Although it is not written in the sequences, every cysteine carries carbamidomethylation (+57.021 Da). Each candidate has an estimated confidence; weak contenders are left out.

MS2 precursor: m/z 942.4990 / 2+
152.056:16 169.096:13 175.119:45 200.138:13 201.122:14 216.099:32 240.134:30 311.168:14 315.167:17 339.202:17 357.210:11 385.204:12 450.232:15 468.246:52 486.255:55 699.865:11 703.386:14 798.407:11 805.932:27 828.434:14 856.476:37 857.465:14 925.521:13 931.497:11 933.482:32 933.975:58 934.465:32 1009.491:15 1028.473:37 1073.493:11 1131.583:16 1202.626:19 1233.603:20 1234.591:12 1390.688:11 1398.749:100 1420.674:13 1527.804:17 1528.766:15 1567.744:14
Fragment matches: 703.386 [y6+], 931.497 [y8+], 1131.583 [y10+], 1202.626 [y11+], 1398.749 [y13+], 699.865 [y13++], 1527.804 [y14+], 828.434 [y15++], 357.210 [b3+], 486.255 [b4+], 339.202 [b3-H2O+], 468.246 [b4-H2O+], 201.122 [a2+], 933.482 [parent-H2O++], 933.975 [parent-NH3++], 200.138 [internal AK], 385.204 [internal AAEI]
Sequences that fit:
1) EVKEPVAAEIDDELAKK (confidence 0.90)
Modifications: none | Calculated monoisotopic mass: 1882.9888 Da | Precursor error: -2.8 ppm | Cleavages seen: 7 of 16 | Organism: Ruegeria pomeroyi | Stretches of unproven order: E1-V2, P5-V6, A8-E9, I10-D11, D12-K17

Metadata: The study's record names Alteromonas macleodii and Ruegeria pomeroyi DSS-3. Recorded for this sample: strain: DSS-3; material: cells; medium: glucose + acetate. The peptides result from digestion with trypsin. Instrument | Orbitrap Fusion.